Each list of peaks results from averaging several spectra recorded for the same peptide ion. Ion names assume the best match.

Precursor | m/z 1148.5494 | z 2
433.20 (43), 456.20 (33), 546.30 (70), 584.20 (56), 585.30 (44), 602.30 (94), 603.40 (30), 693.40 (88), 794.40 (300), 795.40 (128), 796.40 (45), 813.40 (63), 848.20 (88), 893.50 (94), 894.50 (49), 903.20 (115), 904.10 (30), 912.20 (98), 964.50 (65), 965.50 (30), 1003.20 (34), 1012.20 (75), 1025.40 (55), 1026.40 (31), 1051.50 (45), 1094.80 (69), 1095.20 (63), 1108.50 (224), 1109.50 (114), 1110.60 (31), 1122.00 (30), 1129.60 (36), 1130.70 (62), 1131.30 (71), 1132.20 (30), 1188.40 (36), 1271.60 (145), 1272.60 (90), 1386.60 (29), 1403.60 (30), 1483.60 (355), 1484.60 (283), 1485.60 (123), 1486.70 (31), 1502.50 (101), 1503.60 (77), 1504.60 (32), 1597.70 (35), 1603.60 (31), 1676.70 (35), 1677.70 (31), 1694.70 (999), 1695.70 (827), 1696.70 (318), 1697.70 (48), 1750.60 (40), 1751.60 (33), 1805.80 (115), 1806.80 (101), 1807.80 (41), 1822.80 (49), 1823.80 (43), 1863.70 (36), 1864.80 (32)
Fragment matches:
y_3 433.20
b_4-H2O 456.20
y_4 546.30
b_5-H2O 584.20
b_5 602.30
b_5 isotope 603.40
y_5 693.40
y_6 794.40
b_7 813.40
y_15++ 848.20
y_7 893.50
y_7 isotope 894.50
y_16-H2O++ 903.20
y_16++ 912.20
y_8 964.50
y_8 isotope 965.50
y_18++ 1012.20
b_9 1025.40
b_9 isotope 1026.40
y_9 1051.50
y_10 1108.50
y_10 isotope 1109.50
b_10 1188.40
y_11 1271.60
y_11 isotope 1272.60
b_13 1403.60
y_13 1483.60
y_13 isotope 1484.60
b_14 1502.50
b_14 isotope 1503.60
y_14 1597.70
b_15 1603.60
y_15-H2O 1676.70
y_15 1694.70
y_15 isotope 1695.70
y_16-NH3 1805.80
y_16-NH3 isotope 1806.80
y_16 1822.80
y_16 isotope 1823.80
Best candidate: IC(cam)TVQPNPDYGSAVTFLEER [almost certain]
PTMs: carbamidomethylation on C2
Molecular formula: C100H154N26O34S
Explained intensity: 78%
Bonds covered: 14 of 19
Protein match: Aminoacylase-1A (Acy1a, Q6AYS7)
Protein positions: 22-41
Organism: Rattus norvegicus

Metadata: Organism: Rattus norvegicus. Fragmentation method: CID. Fragment tolerance: 0.5 m/z.